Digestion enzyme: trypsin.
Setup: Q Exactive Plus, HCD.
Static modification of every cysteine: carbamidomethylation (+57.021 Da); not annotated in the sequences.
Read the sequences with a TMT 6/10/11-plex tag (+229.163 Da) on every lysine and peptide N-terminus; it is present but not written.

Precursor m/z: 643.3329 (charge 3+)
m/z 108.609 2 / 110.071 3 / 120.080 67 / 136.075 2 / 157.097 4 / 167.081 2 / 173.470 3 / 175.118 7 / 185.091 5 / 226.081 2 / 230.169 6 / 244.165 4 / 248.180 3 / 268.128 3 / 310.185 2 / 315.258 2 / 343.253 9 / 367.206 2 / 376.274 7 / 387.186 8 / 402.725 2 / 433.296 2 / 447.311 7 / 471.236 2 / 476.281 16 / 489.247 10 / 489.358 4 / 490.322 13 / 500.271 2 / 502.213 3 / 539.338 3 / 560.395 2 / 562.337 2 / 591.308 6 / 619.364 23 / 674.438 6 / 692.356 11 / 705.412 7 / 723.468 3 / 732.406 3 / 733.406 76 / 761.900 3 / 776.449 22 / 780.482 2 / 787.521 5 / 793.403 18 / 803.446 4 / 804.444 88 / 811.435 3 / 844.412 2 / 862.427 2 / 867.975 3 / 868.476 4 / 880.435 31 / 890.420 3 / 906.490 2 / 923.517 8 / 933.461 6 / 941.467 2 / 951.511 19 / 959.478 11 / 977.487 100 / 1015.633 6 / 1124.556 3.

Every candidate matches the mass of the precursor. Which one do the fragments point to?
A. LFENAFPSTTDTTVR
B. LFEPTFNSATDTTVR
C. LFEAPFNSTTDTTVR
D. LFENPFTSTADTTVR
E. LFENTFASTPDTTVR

Answer: A
b and y ions with a match: 15 for A, 7 for B, 9 for C, 7 for D and 7 for E.

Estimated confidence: 99%
Annotated peaks: 977.487 (y9), 804.444 (b5), 733.406 (b4), 120.080 (imm F), 880.435 (y8), 619.364 (b3), 776.449 (a5), 951.511 (b6), 793.403 (y7), 476.281 (y4), 490.322 (b2), 692.356 (y6), 959.478 (y9-H2O), 489.247 (y9 2+), 343.253 (b1), 923.517 (a6), 387.186 (internal-PSTT), 705.412 (a4), 175.118 (y1), 591.308 (y5), 230.169 (cleaved tag), 185.091 (internal-PS), 157.097 (internal-PS-CO), 502.213 (internal-PSTTD), 1124.556 (y10), 862.427 (y8-H2O), 167.081 (internal-PS-H2O), 315.258 (a1)